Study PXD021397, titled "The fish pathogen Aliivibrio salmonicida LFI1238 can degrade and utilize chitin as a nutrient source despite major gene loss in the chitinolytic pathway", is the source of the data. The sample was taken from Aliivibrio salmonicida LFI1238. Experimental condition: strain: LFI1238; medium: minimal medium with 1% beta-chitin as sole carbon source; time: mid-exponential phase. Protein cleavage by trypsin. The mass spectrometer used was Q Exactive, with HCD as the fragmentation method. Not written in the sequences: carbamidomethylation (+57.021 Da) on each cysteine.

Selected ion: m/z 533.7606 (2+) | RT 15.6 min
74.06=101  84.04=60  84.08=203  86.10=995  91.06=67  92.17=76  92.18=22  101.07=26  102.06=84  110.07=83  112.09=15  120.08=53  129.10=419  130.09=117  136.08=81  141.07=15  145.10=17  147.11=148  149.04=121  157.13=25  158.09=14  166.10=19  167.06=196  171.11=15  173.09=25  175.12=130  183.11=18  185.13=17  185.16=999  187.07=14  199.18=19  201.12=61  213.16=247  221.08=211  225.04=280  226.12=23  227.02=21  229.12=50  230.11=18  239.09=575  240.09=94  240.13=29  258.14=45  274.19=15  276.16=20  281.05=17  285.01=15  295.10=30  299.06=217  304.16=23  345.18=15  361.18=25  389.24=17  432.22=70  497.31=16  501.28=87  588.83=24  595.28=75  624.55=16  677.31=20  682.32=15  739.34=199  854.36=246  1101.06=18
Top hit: VLDGSYAGER
Certainty: near certain, 99%
Also possible: none
PTMs: none
Formula: C45H71N13O17
Precursor mass error: -2.3 ppm
Intensity explained: 48%
Backbone bonds with an ion: 8 of 9
Protein match: dTDP-glucose 4,6-dehydratase (rmlB, B6EPD7)
Location: 340-349
Protein's organism: Aliivibrio salmonicida
Observed mass: 1065.507 Da
Order not fixed by the main ion series: V1-L2
Peak labels:
immonium E-H2O 84.04
immonium L/I 86.10
immonium E 102.06
immonium R-NH3 112.09
immonium Y 136.08
y1-NH3 158.09
y1 175.12
a2 185.16
internal-GE 187.07
internal-LD-CO 201.12
b2 213.16
internal-LD 229.12
y2 304.16
y3 361.18
y4 432.22
y5 595.28
y6 682.32
y7 739.34
y8 854.36